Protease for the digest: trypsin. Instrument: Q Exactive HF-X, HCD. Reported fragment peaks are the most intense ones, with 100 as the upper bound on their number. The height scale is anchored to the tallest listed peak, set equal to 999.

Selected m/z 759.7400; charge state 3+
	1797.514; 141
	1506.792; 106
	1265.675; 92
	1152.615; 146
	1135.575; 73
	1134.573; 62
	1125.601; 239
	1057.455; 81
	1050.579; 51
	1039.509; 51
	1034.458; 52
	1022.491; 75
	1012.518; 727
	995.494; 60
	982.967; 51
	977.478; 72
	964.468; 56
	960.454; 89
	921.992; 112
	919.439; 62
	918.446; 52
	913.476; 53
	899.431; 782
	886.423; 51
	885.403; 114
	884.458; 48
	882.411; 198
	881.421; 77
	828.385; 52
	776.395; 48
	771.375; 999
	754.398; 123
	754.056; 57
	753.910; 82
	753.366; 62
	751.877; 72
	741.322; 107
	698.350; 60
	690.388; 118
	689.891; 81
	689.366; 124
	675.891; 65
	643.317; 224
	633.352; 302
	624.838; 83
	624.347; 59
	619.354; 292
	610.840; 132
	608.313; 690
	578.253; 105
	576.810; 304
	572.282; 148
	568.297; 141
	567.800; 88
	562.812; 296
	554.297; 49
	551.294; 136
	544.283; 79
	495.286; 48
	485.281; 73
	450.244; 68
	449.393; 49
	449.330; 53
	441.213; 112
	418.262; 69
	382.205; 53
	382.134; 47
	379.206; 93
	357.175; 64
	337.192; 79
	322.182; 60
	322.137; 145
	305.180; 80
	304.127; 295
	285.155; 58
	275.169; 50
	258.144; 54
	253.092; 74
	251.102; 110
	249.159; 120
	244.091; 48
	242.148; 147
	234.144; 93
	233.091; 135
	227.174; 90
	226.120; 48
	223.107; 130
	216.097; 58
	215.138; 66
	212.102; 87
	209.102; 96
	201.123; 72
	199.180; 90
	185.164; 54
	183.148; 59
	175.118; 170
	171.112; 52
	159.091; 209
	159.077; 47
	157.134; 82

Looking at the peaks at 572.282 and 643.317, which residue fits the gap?
The gap is 71.035, which matches alanine (A), residue mass 71.037.

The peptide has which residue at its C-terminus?
Arginine [R].

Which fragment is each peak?
y1+ (175.118); y2+ (322.182); y3+ (379.206); y4+ (450.244); y5+ (551.294); y6+ (608.313); y7+ (771.375); y8+ (899.431); y9+ (1012.518); y10+ (1125.601); y14+ (1506.792); y14++ (753.910); y17++ (921.992); b2+ (251.102); b3+ (322.137); b5+ (572.282); b6+ (643.317); b11+ (1152.615); b11++ (576.810); b12++ (633.352); b13++ (689.891); y7-H2O+ (753.366); y8-H2O+ (881.421); y8-NH3+ (882.411); y8-H2O++ (441.213); y9-NH3+ (995.494); y10-H2O++ (554.297); y11-H2O++ (610.840); y17-NH3++ (913.476); b2-H2O+ (233.091); b3-H2O+ (304.127); b10-NH3+ (1022.491); b11-NH3+ (1135.575); b11-H2O++ (567.800); b11-NH3++ (568.297); b12-H2O++ (624.347); b12-NH3++ (624.838); a2+ (223.107); a5+ (544.283); p-NH3+++ (754.056); int(SA) (159.077); int(LI-CO) (199.180); int(HA) (209.102); int(PN) (212.102); int(LI) (227.174); int(LQ) (242.148); int(PNGL) (382.205); b13++ M+1 (690.388)

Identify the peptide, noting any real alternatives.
{"YSALHAKPNGLILQYGTAGFR": 0.99}
Likely co-fragmented peptide: IGNTGGM[Oxidation]LDNILASK (2+, m/z 760.39): b2+ (171.112); y2+ (234.144); b3+ (285.155); y3+ (305.180); y4+ (418.262); y11+ (1134.573)